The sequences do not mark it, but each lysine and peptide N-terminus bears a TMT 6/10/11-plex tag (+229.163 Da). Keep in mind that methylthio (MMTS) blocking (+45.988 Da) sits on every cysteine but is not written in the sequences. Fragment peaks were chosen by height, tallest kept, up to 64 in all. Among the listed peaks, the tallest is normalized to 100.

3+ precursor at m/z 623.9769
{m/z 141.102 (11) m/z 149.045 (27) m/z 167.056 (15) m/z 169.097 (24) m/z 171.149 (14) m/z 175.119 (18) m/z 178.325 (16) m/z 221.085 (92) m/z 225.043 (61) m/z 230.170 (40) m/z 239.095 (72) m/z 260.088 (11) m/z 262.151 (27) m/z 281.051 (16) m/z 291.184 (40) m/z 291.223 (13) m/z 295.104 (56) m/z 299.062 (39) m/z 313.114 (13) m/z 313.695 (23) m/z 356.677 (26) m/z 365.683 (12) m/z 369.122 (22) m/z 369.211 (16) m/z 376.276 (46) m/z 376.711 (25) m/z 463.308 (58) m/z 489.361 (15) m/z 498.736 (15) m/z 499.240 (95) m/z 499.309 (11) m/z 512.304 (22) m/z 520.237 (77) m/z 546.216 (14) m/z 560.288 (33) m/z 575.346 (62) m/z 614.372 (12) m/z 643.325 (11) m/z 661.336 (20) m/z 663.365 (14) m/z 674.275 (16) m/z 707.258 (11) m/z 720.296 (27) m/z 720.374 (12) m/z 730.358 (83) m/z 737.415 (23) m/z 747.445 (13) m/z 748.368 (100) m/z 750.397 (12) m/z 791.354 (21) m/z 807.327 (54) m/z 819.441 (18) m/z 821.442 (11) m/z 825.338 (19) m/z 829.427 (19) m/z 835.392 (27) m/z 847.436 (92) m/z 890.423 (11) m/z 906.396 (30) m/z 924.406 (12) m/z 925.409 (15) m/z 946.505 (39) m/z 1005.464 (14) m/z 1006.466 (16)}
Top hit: NTDTSVVVSW[Dioxidation]EESR
Match probability: 0.90
PTMs: dioxidation on W10
Elemental formula: C75[13C]4H125N20[15N]O31
Matched intensity: 40%
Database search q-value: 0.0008
Organism: Mus musculus
Order taken from the database: N1-D3, S9-W10
Annotation:
| m/z | ion |
|---|---|
| 175.119 | y1 |
| 230.170 | intact tag |
| 262.151 | y2 |
| 520.237 | y4 |
| 560.288 | b3 |
| 643.325 | b4-H2O |
| 661.336 | b4 |
| 720.296 | y5-H2O |
| 720.374 | a5 |
| 730.358 | b5-H2O |
| 748.368 | b5 |
| 807.327 | y6-H2O |
| 819.441 | a6 |
| 825.338 | y6 |
| 829.427 | b6-H2O |
| 847.436 | b6 |
| 906.396 | y7-H2O |
| 924.406 | y7 |
| 925.409 | y7 iso1 |
| 946.505 | b7 |
| 1005.464 | y8-H2O |
| 1006.466 | y8-H2O iso1 |

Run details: Organism: Mus musculus. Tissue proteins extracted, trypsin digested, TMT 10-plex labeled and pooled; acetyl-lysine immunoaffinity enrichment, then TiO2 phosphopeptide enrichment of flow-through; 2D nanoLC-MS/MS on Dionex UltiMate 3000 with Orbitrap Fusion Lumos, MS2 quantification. Sample details: strain: C57BL/6J; material: quadriceps muscle; extract: TiO2 phosphopeptide enrichment (acetyl-lysine flow-through); sex: male; mixed groups: young, aged, aged + Corylin, pooled reference. The proteins had been digested by trypsin. These spectra were measured on Orbitrap Fusion Lumos.